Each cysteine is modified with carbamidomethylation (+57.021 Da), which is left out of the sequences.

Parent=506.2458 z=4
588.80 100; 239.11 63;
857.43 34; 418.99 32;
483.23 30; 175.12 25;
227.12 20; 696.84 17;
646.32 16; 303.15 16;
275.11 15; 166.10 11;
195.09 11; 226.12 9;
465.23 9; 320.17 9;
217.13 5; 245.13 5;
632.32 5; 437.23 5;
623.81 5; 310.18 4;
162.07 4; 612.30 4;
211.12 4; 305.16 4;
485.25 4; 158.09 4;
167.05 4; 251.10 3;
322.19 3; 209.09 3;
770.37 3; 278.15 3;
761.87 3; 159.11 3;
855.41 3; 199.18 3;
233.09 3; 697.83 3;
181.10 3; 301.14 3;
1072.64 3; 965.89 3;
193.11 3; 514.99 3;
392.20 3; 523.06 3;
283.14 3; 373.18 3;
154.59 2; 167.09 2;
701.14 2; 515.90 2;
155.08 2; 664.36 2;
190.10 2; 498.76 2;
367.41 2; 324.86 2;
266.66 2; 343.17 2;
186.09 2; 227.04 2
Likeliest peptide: HTPFFTN[Deamidated]YRPQFYFR
Certainty: 99%
Calculated monoisotopic mass: 2020.9584 Da
Mass error: -2.1 ppm
Intensity explained: 64%
Cleavages seen: 10 of 14
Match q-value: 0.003
Observed mass: 2020.954 Da
Stretches of unproven order: H1-T2, P3-F4, Y8-R9, P10-Q11
Assigned peaks: 158.09 (y1-NH3) | 175.12 (y1) | 211.12 (a2) | 217.13 (internal PF-CO) | 226.12 (internal PQ) | 239.11 (b2) | 245.13 (internal PF) | 305.16 (y2-NH3) | 320.17 (internal YR) | 322.19 (y2) | 392.20 (internal PFF) | 465.23 (b4-H2O) | 483.23 (b4) | 485.25 (y3) | 498.76 (y7-NH3++) | 588.80 (y8++) | 612.30 (b5-H2O) | 632.32 (y4) | 646.32 (y9++) | 696.84 (y10++) | 761.87 (y11-NH3++) | 770.37 (y11++) | 857.43 (y6)

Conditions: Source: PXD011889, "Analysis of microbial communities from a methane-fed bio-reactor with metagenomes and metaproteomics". Urea lysis with sonication, reduction/alkylation, two-step trypsin digestion, high-pH reverse-phase fractionation pooled into four fractions; nanoLC (EASY-nLC 1000) C18 gradient, NSI, Q Exactive Plus data-dependent MS/MS (top 20). Proteins were subjected to digestion with trypsin. The peptide ions were fragmented by HCD; the mass spectrometer was Q Exactive Plus.